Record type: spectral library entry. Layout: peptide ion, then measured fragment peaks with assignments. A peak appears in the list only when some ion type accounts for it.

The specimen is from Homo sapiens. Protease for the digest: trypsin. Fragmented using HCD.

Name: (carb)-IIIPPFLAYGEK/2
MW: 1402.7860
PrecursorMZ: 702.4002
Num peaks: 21
102.056 40 imm(E)
120.081 131 imm(F)
129.102 220 a1
136.075 58 imm(Y)
147.113 27 y1
157.097 493 b1
199.180 41 internal II-28
227.176 48 internal II
242.186 51 a2
270.181 999 b2
383.263 70 b3
455.267 46 internal IPPF
462.747 69 y8^2
496.240 25 y4
511.271 344 y9^2
526.303 51 internal PPFLA
680.362 25 y6
689.368 26 internal PPFLAY
924.482 115 y8
1021.534 932 y9
1134.618 51 y10
Probability correct: 0.99